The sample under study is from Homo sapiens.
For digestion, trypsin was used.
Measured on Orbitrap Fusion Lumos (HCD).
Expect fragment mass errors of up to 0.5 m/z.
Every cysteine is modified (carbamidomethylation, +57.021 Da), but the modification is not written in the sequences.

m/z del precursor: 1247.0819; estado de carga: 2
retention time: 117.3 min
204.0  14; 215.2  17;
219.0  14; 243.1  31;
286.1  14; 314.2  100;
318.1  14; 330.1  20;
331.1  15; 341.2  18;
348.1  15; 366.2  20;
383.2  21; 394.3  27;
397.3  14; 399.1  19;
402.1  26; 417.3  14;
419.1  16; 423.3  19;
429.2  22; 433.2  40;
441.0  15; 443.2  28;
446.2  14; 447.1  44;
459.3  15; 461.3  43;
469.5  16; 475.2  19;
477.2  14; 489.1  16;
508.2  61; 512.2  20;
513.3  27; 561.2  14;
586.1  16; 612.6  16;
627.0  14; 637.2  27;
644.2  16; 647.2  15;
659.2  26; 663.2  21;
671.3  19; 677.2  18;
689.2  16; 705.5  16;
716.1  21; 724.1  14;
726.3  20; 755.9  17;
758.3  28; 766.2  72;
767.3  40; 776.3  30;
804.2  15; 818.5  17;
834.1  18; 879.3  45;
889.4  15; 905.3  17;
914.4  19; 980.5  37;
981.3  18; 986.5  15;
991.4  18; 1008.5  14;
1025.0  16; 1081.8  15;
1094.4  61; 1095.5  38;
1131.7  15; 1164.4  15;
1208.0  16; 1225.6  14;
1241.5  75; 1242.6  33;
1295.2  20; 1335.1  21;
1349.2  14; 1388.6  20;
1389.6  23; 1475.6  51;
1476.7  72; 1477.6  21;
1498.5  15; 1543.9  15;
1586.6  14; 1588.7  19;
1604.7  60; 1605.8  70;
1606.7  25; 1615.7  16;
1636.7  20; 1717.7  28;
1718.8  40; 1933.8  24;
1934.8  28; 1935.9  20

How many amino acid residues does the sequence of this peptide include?
The peptide is 21 residues long.

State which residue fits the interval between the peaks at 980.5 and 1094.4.
Observed difference: 113.9. Matching residue: asparagine (N). Residue mass: 114.0.

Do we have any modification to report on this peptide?
No, there is none to report.

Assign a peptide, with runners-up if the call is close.
IEAFVSEIESFFNTIEENCSK
Reliability: 99%
Alternatives: none found

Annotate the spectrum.
a2 at 215.2; b2 at 243.1; a3 at 286.1; b3 at 314.2; a4 at 433.2; b4-18 at 443.2; b4 at 461.3; y4 at 508.2; y5 at 637.2; b6 at 647.2; b7-18 at 758.3; y6 at 766.2; y6 iso1 at 767.3; b7 at 776.3; y7 at 879.3; b8 at 889.4; y8 at 980.5; y8 iso1 at 981.3; y9 at 1094.4; y9 iso1 at 1095.5; y10 at 1241.5; y10 iso1 at 1242.6; y11 at 1388.6; y12 at 1475.6; y13 at 1604.7; y13 iso1 at 1605.8; y14 at 1717.7; y16 at 1933.8; y16 iso1 at 1934.8

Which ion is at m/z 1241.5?
At m/z 1241.5 the ion is y10, which denotes the last 10 residues (FNTIEENCSK), charge 1+.

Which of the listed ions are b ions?
b2, b3, b4, b6, b7 and b8.

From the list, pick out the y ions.
y4, y5, y6, y7, y8, y9, y10, y11, y12, y13, y14 and y16.

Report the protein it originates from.
Cardiomyopathy-associated protein 5 (CMYA5, Q8N3K9), residues 3563 to 3583.